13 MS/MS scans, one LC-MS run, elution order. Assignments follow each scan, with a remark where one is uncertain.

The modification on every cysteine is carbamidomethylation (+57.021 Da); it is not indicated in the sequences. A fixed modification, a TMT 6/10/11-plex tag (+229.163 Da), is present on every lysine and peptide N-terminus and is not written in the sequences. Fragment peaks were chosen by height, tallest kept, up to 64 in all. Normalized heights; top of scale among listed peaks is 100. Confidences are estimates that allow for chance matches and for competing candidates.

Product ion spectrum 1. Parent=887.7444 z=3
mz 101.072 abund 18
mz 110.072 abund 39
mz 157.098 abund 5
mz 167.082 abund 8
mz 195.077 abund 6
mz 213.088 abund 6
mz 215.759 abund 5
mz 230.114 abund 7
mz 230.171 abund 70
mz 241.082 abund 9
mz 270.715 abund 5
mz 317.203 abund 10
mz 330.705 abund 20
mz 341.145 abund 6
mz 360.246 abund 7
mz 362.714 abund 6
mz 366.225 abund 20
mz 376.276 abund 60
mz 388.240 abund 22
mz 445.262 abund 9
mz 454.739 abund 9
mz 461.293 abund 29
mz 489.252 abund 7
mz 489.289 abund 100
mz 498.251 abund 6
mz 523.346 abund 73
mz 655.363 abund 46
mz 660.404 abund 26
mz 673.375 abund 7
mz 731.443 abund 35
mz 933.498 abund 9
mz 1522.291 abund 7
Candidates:
1. SATPSPS[+79.9663]SSTQEEESDAHFK as its M+1 isotope (25%)
2. SATPSPSS[+79.9663]STQEEESDAHFK as its M+1 isotope (20%)
3. SATPSPSSS[+79.9663]TQEEESDAHFK as its M+1 isotope (15%)
4. SATPS[+79.9663]PSSSTQEEESDAHFK as its M+1 isotope (15%)
5. anything else (25%)
Localization is not certain.
Peaks accounted for, taking the likeliest candidate: 101.072 immonium Q, 110.072 immonium H, 230.114 internal TQ, 230.171 tag ion, 317.203 b1, 330.705 y3^2, 360.246 a2, 366.225 y4^2, 376.276 y1, 388.240 b2, 461.293 a3, 489.289 b3, 523.346 y2, 655.363 b5-H2O, 660.404 y3, 673.375 b5, 731.443 y4, 933.498 y6

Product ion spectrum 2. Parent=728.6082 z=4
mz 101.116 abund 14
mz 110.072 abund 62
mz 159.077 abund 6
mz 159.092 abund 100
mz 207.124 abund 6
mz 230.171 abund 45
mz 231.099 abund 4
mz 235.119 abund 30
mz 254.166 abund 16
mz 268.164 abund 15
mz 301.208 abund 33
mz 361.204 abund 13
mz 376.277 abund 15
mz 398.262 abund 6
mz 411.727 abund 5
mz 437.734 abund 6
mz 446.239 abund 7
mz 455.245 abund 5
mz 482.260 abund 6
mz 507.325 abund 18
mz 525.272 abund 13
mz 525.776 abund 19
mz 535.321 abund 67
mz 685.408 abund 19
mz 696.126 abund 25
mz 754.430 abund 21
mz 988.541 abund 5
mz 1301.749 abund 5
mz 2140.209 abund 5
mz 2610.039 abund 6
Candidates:
1. APHWTSASLTEAAAHPHS[+79.9663]PEM[+15.9949]K as its M+1 isotope (35%)
2. APHWTSAS[+79.9663]LTEAAAHPHSPEM[+15.9949]K as its M+1 isotope (30%)
3. APHWTS[+79.9663]ASLTEAAAHPHSPEM[+15.9949]K as its M+1 isotope (20%)
4. anything else (15%)
Localization is not certain.
Protein match: Microtubule-associated protein 2 (Map2, P20357)
Location: 11-32
Peaks accounted for, taking the likeliest candidate: 110.072 immonium H, 159.077 internal SA, 159.092 immonium W, 207.124 internal PH-CO, 230.171 tag ion, 231.099 internal TE, 235.119 internal PH, 268.164 b3^2, 301.208 b1, 361.204 b4^2, 376.277 y1, 398.262 b2, 411.727 b5^2, 446.239 b6-H2O^2, 455.245 b6^2, 507.325 a3, 525.272 b8-H2O^2, 525.776 b8-H2O^2+i, 535.321 b3, 685.408 y4-CH4SO

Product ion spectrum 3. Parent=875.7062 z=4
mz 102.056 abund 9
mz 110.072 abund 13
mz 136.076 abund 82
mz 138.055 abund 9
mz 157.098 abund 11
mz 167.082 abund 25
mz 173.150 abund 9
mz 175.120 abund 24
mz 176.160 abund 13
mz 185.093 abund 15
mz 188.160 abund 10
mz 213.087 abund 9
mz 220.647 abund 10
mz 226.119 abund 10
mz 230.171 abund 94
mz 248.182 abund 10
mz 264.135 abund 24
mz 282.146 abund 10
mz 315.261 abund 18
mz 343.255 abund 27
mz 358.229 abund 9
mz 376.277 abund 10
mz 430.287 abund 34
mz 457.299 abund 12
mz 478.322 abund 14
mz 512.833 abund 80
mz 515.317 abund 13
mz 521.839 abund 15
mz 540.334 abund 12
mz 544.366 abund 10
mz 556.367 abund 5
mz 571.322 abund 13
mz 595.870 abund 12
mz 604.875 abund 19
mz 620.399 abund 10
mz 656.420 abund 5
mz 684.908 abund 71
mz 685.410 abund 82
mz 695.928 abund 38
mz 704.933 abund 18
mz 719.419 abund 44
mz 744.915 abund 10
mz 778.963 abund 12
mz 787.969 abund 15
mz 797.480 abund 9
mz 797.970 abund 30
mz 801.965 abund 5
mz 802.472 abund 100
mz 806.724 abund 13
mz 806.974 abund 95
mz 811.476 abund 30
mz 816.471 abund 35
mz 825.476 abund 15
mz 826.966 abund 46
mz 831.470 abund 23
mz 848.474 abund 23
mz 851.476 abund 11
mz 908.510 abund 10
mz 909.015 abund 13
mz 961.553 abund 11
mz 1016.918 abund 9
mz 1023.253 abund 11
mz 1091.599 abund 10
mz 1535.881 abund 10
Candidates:
1. LSPAKS[+79.9663]PSLS[+79.9663]PSPPS[+79.9663]PIEKTPLGER (45%)
2. LSPAKS[+79.9663]PSLSPS[+79.9663]PPS[+79.9663]PIEKTPLGER (20%)
3. LSPAKS[+79.9663]PSLS[+79.9663]PS[+79.9663]PPSPIEKTPLGER (10%)
4. LSPAKSPS[+79.9663]LS[+79.9663]PSPPS[+79.9663]PIEKTPLGER (10%)
5. anything else (15%)
Localization is not certain.
Protein match: Microtubule-associated protein 1B (Map1b, P14873)
Location: 1246-1270
Peaks accounted for, taking the likeliest candidate: 102.056 immonium E, 175.120 y1, 230.171 tag ion, 264.135 internal PSP-H2O, 282.146 internal PSP, 315.261 a1, 343.255 b1, 430.287 b2, 478.322 b5^2, 512.833 b6-H3PO4^2, 515.317 y7^2, 556.367 internal KTP, 571.322 y5, 604.875 b8-H3PO4^2, 684.908 y10^2, 685.410 internal EKTP, 719.419 y11-H3PO4^2, 744.915 b10-H3PO4^2, 816.471 y13-H3PO4^2, 908.510 y15-H3PO4^2, 909.015 y15-H3PO4^2+i

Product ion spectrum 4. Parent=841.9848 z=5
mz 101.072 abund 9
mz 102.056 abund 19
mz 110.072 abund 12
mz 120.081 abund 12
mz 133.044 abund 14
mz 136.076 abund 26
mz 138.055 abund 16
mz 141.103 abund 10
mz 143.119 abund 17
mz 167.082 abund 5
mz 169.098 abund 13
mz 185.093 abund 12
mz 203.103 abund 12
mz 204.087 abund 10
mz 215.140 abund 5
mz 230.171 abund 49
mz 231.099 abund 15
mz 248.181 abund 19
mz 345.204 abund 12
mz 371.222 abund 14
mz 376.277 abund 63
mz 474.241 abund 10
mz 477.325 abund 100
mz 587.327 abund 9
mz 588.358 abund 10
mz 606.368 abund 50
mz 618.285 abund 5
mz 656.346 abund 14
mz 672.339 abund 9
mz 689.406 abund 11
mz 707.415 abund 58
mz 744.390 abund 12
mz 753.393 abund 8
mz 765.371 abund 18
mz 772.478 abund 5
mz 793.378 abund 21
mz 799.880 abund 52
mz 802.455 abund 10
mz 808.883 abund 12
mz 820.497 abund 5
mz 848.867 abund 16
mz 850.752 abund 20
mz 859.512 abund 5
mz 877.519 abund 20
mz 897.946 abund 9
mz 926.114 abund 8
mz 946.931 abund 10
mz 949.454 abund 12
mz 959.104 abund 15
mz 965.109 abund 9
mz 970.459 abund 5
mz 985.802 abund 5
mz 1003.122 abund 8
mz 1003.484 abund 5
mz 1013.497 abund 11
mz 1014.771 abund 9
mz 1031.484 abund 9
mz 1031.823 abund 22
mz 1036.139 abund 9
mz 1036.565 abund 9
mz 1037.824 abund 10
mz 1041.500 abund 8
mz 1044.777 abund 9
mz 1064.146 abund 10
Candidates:
1. DELS[+79.9663]LEDSSRGES[+79.9663]PVTADVS[+79.9663]RGSPECVGLTETK (40%)
2. DELS[+79.9663]LEDSSRGES[+79.9663]PVTADVSRGS[+79.9663]PECVGLTETK (20%)
3. DELS[+79.9663]LEDSSRGES[+79.9663]PVT[+79.9663]ADVSRGSPECVGLTETK (15%)
4. anything else (25%)
Localization is not certain.
Peaks accounted for, taking the likeliest candidate: 102.056 immonium E, 133.044 immonium C(cam), 167.082 internal SP-H2O, 185.093 internal SP, 203.103 internal TE-CO, 215.140 internal LT, 230.171 tag ion, 231.099 internal TE, 376.277 y1, 474.241 b2, 477.325 y2, 587.327 b3, 588.358 y3-H2O, 606.368 y3, 656.346 b4-H3PO4, 672.339 b10-H3PO4^2, 689.406 y4-H2O, 707.415 y4, 765.371 b12-H3PO4^2, 820.497 y5, 848.867 b13-H3PO4^2, 859.512 y6-H2O, 877.519 y6, 946.931 b15-H3PO4^2, 1013.497 b7-H3PO4

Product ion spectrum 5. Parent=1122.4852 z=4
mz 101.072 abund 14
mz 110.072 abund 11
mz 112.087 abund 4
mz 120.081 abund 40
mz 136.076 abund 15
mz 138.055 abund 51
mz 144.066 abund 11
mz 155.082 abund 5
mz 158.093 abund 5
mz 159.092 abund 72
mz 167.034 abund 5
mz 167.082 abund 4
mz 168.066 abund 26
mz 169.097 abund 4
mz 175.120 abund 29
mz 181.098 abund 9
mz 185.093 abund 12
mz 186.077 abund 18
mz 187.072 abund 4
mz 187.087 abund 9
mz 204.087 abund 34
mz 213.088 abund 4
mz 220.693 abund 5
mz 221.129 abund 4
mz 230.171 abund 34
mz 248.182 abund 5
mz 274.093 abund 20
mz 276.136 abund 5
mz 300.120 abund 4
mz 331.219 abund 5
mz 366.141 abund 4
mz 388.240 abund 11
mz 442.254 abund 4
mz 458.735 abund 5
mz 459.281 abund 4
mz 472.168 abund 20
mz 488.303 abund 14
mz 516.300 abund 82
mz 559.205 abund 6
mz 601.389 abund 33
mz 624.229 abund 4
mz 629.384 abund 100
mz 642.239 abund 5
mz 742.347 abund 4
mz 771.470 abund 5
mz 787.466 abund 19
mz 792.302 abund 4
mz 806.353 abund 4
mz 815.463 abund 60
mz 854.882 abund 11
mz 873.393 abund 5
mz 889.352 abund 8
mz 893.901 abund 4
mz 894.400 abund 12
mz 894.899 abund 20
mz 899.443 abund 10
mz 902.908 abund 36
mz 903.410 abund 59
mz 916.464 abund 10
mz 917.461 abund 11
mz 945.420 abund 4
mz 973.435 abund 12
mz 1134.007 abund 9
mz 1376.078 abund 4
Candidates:
1. TGQIWPSDGDSTFQGEADSSFGT[+79.9663]PPGYGCAADQAEEQRR as its M+2 isotope (20%)
2. TGQIWPS[+79.9663]DGDSTFQGEADSSFGTPPGYGCAADQAEEQRR as its M+2 isotope (15%)
3. TGQIWPSDGDS[+79.9663]TFQGEADSSFGTPPGYGCAADQAEEQRR as its M+2 isotope (5%)
4. TGQIWPSDGDSTFQGEADS[+79.9663]SFGTPPGYGCAADQAEEQRR as its M+2 isotope (5%)
5. anything else (55%)
Localization is not certain.
Peaks accounted for, taking the likeliest candidate: 101.072 immonium Q, 112.087 immonium R-NH3, 120.081 immonium F, 136.076 immonium Y, 155.082 internal PG, 158.093 y1-NH3, 159.092 immonium W, 167.082 internal PS-H2O, 175.120 y1, 185.093 internal PS, 187.072 internal GE, 230.171 tag ion, 276.136 internal FQ, 300.120 internal PSD, 331.219 b1, 388.240 b2, 442.254 y3-NH3, 458.735 y7^2, 459.281 y3, 472.168 internal PSDGD, 488.303 a3, 516.300 b3, 559.205 internal PSDGDS, 601.389 a4, 629.384 b4, 787.466 a5, 815.463 b5, 893.901 y16-H2O^2, 894.400 y16-NH3^2, 894.899 y16-NH3^2+i, 899.443 y7-NH3, 902.908 y16^2, 903.410 y16^2+i, 916.464 y7, 917.461 y7+i

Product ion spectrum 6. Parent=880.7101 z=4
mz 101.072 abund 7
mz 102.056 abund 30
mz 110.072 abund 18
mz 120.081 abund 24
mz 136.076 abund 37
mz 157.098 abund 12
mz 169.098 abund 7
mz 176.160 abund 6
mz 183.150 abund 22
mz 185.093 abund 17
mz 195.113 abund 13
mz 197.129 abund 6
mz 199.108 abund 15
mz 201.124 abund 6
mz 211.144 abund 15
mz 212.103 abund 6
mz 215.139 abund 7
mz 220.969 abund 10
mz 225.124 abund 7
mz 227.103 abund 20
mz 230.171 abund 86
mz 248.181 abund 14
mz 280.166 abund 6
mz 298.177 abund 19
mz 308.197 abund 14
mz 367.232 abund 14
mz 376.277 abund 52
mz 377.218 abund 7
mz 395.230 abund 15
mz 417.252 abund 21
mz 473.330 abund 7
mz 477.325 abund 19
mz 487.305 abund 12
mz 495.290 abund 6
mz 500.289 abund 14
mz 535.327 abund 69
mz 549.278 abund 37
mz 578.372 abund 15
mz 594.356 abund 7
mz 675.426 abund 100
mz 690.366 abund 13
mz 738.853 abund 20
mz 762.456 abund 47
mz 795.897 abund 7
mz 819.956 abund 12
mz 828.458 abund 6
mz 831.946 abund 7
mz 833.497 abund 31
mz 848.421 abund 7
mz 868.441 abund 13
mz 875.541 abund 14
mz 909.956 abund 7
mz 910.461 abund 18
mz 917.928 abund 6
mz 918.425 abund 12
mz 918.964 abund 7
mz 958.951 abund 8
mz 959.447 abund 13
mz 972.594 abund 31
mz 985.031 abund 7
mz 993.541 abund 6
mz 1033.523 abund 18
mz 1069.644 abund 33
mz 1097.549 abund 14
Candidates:
1. HQVRT[+79.9663]PS[+79.9663]PLALEDTVELSSPPLSPTTK as its M+1 isotope (99%)
Chemical formula: C143[13C]8H252N36[15N]2O53P2
Protein match: Lymphocyte-specific protein 1 (Lsp1, P19973)
Location: 162-188
Stretches of unproven order: R4-A10, L11-S19
Peaks accounted for: 101.072 immonium Q, 102.056 immonium E, 110.072 immonium H, 157.098 internal SP-CO, 183.150 internal PL-CO, 185.093 internal SP, 195.113 internal PP, 199.108 internal PT, 201.124 internal TV, 211.144 internal PL, 230.171 tag ion, 280.166 internal PLS-H2O, 298.177 internal PLS, 308.197 internal PPL, 367.232 b1, 376.277 y1, 395.230 internal SPPL, 417.252 b5-H3PO4^2, 477.325 y2, 495.290 b2, 535.327 y8^2, 549.278 b7-H3PO4^2, 578.372 y3, 594.356 b3, 675.426 y4, 738.853 b10^2, 762.456 y5, 833.497 b5-H3PO4, 868.441 b13-H3PO4^2, 875.541 y6, 918.964 b14-H3PO4^2, 958.951 b14-H2O^2, 959.447 b14-NH3^2, 972.594 y7, 1069.644 y8, 1097.549 b7-H3PO4

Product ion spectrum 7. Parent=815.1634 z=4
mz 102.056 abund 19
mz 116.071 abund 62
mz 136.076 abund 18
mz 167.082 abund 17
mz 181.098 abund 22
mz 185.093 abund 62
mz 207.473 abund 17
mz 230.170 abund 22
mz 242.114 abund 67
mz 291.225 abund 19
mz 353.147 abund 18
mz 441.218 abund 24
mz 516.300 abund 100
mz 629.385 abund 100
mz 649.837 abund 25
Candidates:
1. GTQLPTVSPSPPVM[+15.9949]IPTVPHTEYIEGS[+79.9663]P as its M+1 isotope (20%)
2. GTQLPTVS[+79.9663]PSPPVM[+15.9949]IPTVPHTEYIEGSP as its M+1 isotope (20%)
3. GTQLPT[+79.9663]VSPSPPVM[+15.9949]IPTVPHTEYIEGSP as its M+1 isotope (10%)
4. anything else (50%)
Localization is not certain.
Peaks accounted for, taking the likeliest candidate: 102.056 immonium E, 116.071 y1, 136.076 immonium Y, 185.093 y2-H3PO4, 230.170 tag ion, 242.114 y3-H3PO4, 441.218 internal PPVM[+15.9949], 516.300 b3, 629.385 b4

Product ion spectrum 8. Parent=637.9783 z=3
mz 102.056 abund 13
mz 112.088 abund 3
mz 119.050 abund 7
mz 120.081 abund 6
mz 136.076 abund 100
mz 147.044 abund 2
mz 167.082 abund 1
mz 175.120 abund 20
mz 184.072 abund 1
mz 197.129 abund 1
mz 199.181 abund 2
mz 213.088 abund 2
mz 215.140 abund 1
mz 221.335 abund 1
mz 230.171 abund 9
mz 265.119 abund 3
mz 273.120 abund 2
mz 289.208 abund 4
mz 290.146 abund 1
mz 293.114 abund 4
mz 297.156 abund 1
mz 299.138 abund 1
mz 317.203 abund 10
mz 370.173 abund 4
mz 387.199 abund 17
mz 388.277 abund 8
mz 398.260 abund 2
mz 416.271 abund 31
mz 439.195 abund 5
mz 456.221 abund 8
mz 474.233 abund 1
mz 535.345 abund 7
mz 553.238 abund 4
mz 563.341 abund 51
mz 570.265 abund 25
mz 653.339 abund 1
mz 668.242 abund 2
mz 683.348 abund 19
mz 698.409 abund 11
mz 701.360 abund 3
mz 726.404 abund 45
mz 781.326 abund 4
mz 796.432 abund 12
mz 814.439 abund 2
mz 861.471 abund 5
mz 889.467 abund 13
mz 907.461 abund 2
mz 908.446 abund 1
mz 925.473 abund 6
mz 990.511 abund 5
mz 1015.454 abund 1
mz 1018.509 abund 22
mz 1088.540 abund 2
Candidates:
1. SVFYYEILNS[+79.9663]PDR (99%)
Chemical formula: C82[13C]4H128N18[15N]O28P
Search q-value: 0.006
Protein match: 14-3-3 protein epsilon (Ywhae, P62259)
Location: 178-190
Stretches of unproven order: N9-S10
Peaks accounted for: 102.056 immonium E, 112.088 immonium R-NH3, 120.081 immonium F, 136.076 immonium Y, 175.120 y1, 213.088 internal PD, 230.171 tag ion, 265.119 internal YE-CO, 273.120 y2-NH3, 289.208 a1, 290.146 y2, 293.114 internal YE, 317.203 b1, 370.173 y3-NH3, 387.199 y3, 388.277 a2, 398.260 b2-H2O, 416.271 b2, 439.195 y7-NH3^2, 456.221 y4-H3PO4, 535.345 a3, 563.341 b3, 570.265 y5-H3PO4, 668.242 y5, 683.348 y6-H3PO4, 698.409 a4, 726.404 b4, 781.326 y6, 796.432 y7-H3PO4, 861.471 a5, 889.467 b5, 925.473 y8-H3PO4, 990.511 a6, 1018.509 b6, 1088.540 y9-H3PO4

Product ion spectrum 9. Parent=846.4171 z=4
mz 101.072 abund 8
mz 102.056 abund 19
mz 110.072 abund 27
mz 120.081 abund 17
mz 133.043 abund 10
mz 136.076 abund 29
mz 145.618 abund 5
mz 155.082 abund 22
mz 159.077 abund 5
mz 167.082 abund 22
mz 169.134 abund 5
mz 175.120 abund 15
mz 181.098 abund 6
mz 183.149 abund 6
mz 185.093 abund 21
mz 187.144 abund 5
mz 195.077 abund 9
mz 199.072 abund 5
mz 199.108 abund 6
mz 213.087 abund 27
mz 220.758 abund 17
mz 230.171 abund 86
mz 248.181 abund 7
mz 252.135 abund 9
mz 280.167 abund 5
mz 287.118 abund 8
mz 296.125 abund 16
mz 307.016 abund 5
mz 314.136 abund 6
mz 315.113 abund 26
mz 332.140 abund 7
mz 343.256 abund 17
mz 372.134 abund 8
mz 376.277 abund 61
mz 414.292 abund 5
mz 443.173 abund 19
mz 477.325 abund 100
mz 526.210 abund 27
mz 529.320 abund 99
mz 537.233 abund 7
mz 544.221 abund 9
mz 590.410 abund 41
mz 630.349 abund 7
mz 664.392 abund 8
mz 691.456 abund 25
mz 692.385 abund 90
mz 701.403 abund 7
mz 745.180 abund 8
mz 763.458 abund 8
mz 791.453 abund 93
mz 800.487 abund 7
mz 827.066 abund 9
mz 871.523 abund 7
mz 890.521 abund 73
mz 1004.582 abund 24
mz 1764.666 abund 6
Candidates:
1. LADYVVPGCQT[+79.9663]VLS[+79.9663]PTASEPDTTLTK as its M+1 isotope (35%)
2. LADYVVPGCQTVLS[+79.9663]PTAS[+79.9663]EPDTTLTK as its M+1 isotope (20%)
3. LADYVVPGCQTVLS[+79.9663]PT[+79.9663]ASEPDTTLTK as its M+1 isotope (20%)
4. LADYVVPGCQT[+79.9663]VLSPTAS[+79.9663]EPDTTLTK as its M+1 isotope (5%)
5. anything else (20%)
Localization is not certain.
Peaks accounted for, taking the likeliest candidate: 101.072 immonium Q, 102.056 immonium E, 133.043 immonium C(cam), 136.076 immonium Y, 155.082 internal PG, 159.077 internal AS, 181.098 internal PT-H2O, 185.093 internal PD-CO, 199.108 internal PT, 213.087 internal PD, 230.171 tag ion, 296.125 internal SEP-H2O, 314.136 internal SEP, 315.113 internal PGC, 343.256 b1, 376.277 y1, 414.292 b2, 443.173 internal PGCQ, 477.325 y2, 529.320 b3, 590.410 y3, 664.392 a4, 691.456 y4, 692.385 b4, 763.458 a5, 791.453 b5, 890.521 b6, 1004.582 y7

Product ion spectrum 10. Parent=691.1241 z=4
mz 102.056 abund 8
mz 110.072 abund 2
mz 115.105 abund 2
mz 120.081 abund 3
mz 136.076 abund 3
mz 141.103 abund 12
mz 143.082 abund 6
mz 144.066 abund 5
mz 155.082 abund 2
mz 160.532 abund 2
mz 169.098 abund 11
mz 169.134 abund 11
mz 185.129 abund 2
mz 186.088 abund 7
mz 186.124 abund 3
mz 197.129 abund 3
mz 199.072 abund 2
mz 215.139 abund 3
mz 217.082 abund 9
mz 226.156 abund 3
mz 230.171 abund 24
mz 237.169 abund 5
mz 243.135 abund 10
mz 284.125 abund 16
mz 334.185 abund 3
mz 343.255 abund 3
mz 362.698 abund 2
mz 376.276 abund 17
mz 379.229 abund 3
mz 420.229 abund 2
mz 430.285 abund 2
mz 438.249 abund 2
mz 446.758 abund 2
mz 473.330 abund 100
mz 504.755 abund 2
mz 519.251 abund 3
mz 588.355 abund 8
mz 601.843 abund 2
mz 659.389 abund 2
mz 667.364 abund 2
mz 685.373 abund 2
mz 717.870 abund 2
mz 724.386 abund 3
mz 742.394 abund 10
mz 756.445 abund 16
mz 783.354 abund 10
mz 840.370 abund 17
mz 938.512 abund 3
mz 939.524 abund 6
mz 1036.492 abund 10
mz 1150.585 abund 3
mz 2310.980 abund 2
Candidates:
1. LSS[+79.9663]GEGPVLANVSELELPADPK as its M+1 isotope (80%)
2. LSS[+79.9663]GEGPVLAN[+0.9840]VSELELPADPK (10%)
3. anything else (10%)
Either deamidation, or the instrument picked a heavier isotope.
Protein match: Fibroblast growth factor receptor 3 (Fgfr3, Q61851)
Location: 437-458
Peaks accounted for, taking the likeliest candidate: 102.056 immonium E, 141.103 internal PA-CO, 155.082 internal GP, 169.098 internal PA, 169.134 internal PV-CO, 185.129 internal LA, 186.088 internal AN, 197.129 internal PV, 199.072 internal SE-H2O, 215.139 internal EL-CO, 217.082 internal SE, 230.171 tag ion, 237.169 y2^2, 243.135 internal EL, 284.125 internal EGP, 343.255 b1, 376.276 y1, 430.285 b2, 473.330 y2, 588.355 y3, 659.389 y4, 685.373 b5-H3PO4, 742.394 b6-H3PO4, 756.445 y5, 783.354 b5, 840.370 b6, 938.512 b8-H3PO4, 1036.492 b8

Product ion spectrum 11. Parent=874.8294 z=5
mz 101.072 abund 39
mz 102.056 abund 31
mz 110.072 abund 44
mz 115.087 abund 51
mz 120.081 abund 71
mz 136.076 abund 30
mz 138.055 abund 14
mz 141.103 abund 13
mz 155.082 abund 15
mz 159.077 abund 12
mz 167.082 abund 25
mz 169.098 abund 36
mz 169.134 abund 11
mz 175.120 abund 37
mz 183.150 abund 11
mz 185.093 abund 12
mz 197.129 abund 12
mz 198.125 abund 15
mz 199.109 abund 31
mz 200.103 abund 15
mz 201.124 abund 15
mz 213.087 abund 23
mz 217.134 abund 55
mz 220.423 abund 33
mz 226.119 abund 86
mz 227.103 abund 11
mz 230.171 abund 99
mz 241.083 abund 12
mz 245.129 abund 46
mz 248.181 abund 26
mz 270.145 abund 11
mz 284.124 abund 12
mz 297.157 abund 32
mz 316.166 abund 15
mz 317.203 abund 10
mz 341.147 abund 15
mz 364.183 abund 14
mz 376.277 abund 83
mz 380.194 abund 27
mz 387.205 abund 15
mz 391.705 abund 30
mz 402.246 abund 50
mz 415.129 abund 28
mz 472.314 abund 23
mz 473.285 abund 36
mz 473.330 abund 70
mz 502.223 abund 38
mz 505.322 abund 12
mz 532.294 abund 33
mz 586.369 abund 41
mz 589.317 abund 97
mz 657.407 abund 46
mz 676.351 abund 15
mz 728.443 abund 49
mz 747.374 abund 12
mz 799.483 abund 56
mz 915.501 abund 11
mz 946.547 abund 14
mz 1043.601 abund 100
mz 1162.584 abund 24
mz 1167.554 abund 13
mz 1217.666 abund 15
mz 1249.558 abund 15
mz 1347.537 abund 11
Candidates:
1. SSQGSS[+79.9663]M[+15.9949]EIDPQATEPGQLRPDDSLTVSSPFAAAIAGAVR as its M+1 isotope (80%)
2. anything else (20%)
Peaks accounted for: 101.072 immonium Q, 102.056 immonium E, 120.081 immonium F, 175.120 y1, 200.103 internal AGA, 230.171 tag ion, 284.124 internal EPG, 297.157 internal PQA, 316.166 internal PFA, 317.203 b1, 341.147 internal DPQ, 387.205 internal PFAA, 402.246 y4, 473.285 y5, 532.294 b3, 586.369 y6, 589.317 b4, 657.407 y7, 676.351 b5, 728.443 y8, 799.483 y9, 946.547 y10, 1043.601 y11, 1217.666 y13, 1249.558 b10-H3PO4, 1347.537 b10

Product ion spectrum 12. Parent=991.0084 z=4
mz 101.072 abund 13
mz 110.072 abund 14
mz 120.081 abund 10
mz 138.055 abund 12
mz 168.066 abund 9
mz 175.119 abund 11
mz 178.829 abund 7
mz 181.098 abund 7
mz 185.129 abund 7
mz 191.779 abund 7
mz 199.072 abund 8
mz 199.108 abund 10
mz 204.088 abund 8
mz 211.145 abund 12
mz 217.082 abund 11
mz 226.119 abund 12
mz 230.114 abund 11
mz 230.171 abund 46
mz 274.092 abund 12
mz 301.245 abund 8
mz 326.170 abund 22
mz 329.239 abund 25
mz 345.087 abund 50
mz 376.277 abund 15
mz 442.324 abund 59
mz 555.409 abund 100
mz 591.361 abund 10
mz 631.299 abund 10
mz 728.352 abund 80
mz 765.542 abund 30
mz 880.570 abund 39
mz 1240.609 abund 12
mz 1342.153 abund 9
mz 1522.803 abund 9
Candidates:
1. VLLPLDTQALSDTPQTPHDS[+79.9663]PALPTVNTPPCQAR as its M+1 isotope (30%)
2. VLLPLDTQALSDTPQT[+79.9663]PHDSPALPTVNTPPCQAR as its M+1 isotope (25%)
3. VLLPLDTQALSDT[+79.9663]PQTPHDSPALPTVNTPPCQAR as its M+1 isotope (20%)
4. VLLPLDTQALS[+79.9663]DTPQTPHDSPALPTVNTPPCQAR as its M+1 isotope (5%)
5. anything else (20%)
Localization is not certain.
Peaks accounted for, taking the likeliest candidate: 101.072 immonium Q, 110.072 immonium H, 175.119 y1, 181.098 internal TP-H2O, 185.129 internal AL, 199.072 internal DT-H2O, 199.108 internal TP, 211.145 internal LP, 217.082 internal DT, 226.119 internal PQ, 230.114 internal TQ, 230.171 tag ion, 301.245 a1, 326.170 internal PLD, 329.239 b1, 442.324 b2, 555.409 b3, 631.299 y5, 728.352 y6, 765.542 b5, 880.570 b6, 1240.609 y11

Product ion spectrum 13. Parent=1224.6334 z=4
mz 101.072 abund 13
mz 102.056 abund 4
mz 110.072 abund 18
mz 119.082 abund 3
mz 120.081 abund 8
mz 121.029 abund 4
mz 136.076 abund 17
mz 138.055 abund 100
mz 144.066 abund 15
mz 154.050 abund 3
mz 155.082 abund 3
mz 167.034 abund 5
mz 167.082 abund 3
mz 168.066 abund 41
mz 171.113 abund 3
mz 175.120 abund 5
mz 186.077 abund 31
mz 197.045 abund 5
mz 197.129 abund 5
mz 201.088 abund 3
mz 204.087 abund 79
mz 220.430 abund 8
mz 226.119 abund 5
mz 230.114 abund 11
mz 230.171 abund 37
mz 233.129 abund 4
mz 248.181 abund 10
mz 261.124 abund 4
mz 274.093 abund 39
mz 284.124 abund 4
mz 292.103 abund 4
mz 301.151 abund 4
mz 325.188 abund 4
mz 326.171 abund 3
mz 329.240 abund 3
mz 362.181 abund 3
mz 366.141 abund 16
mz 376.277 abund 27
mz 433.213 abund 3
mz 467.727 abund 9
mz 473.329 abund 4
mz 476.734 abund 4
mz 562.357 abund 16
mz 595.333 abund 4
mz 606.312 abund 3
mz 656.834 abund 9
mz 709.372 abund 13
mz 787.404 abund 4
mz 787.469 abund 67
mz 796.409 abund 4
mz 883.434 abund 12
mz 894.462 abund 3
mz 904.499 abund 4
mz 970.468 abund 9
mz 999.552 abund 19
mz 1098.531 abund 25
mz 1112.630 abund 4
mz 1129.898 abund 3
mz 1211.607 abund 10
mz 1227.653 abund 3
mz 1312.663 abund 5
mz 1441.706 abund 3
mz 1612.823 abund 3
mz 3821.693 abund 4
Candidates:
1. TTYNSSSQITQATPYATTQILHSNS[+79.9663]IHELAVDLPDPQWK as its M+1 isotope (20%)
2. TTYNSSSQITQATPYATTQILHS[+79.9663]NSIHELAVDLPDPQWK as its M+1 isotope (20%)
3. TTYNSSSQITQATPY[+79.9663]ATTQILHSNSIHELAVDLPDPQWK as its M+1 isotope (15%)
4. TTYNSSSQITQAT[+79.9663]PYATTQILHSNSIHELAVDLPDPQWK as its M+1 isotope (10%)
5. anything else (35%)
Localization is not certain.
Peaks accounted for, taking the likeliest candidate: 101.072 immonium Q, 102.056 immonium E, 110.072 immonium H, 136.076 immonium Y, 230.171 tag ion, 301.151 internal TQA, 326.171 internal DLP, 376.277 y1, 433.213 internal ATPY, 562.357 y2, 595.333 b3, 709.372 b4, 787.469 y4, 796.409 b5, 883.434 b6, 970.468 b7, 999.552 y6, 1098.531 b8, 1112.630 y7, 1211.607 b9, 1227.653 y8, 1312.663 b10, 1612.823 b13

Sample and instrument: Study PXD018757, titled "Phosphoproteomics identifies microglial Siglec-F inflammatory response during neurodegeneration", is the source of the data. Taxonomy: Mus musculus. Recorded for this sample: method: TMT labelled, phosphopeptide enrichment, LC-MS/MS. The digestion used trypsin. The method of fragmentation was HCD.